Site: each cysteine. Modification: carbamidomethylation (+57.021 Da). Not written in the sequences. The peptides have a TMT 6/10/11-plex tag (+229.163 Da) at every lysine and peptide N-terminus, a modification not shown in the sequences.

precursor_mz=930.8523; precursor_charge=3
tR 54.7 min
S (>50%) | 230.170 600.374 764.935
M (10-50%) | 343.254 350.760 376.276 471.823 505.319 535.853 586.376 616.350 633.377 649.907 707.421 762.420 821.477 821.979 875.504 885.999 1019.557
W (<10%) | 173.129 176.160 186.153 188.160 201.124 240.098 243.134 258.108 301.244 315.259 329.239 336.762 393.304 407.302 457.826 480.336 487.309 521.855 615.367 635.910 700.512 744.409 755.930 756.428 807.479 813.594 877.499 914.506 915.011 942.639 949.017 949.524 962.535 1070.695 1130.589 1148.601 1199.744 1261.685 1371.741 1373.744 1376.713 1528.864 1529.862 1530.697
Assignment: IKLEQQ(+0.98)VDDLEGSLEQEK via the M+1 peak (probable, 90%)
Mods: deamidation on Q6
Theoretical neutral mass: 2788.5315 Da
Matched intensity: 87%
Backbone bonds with an ion: 17 of 17
Measured neutral mass: 2789.535 Da (M+1 peak)
Fragment matches: 764.94 (b9^2), 230.17 (tag ion), 600.37 (b6^2), 376.28 (y1), 707.42 (b8^2), 633.38 (y3), 505.32 (y2), 471.82 (b4^2), 1019.56 (y7), 535.85 (b5^2), 762.42 (y4), 649.91 (b7^2), 616.35 (y3-17), 886.00 (b11^2), 821.98 (b10^2 13C), 875.50 (y5), 343.25 (b1), 350.76 (b2^2), 821.48 (b10^2), 700.51 (b2), 744.41 (y4-18), 756.43 (b9-17^2), 315.26 (a1), 755.93 (b9-18^2), 407.30 (b3^2), 962.54 (y6), 1148.60 (y8), 942.64 (b4), 949.52 (b13-18^2 13C), 240.10 (internal EQ-18), 487.31 (y2-18), 915.01 (b12^2 13C), 615.37 (y3-18), 243.13 (internal LE), 949.02 (b13-18^2), 813.59 (b3), 1130.59 (y8-18), 1199.74 (b6), 201.12 (internal SL), 1376.71 (y10), 173.13 (internal SL-28), 1070.70 (b5), 1261.69 (y9), 1529.86 (b9 13C), 258.11 (internal EQ), 914.51 (b12^2), 1528.86 (b9)

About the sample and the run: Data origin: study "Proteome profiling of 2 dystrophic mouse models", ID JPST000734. The sample was obtained from Mus musculus. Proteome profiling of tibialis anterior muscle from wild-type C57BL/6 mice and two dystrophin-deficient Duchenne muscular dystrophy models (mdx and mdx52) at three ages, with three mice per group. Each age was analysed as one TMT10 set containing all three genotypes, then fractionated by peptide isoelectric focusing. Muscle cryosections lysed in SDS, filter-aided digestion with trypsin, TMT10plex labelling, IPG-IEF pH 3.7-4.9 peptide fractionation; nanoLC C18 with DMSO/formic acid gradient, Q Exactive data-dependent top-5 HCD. The sample: strain: C57BL/6 background; material: tibialis anterior muscle; health: mixed: healthy and Duchenne muscular dystrophy models; multiplexed genotypes: wild type, mdx, mdx52 (3 mice each); fraction: IEF fraction 24. Cleaved with trypsin. The fragmentation method was HCD, and the measurements were made on Q Exactive.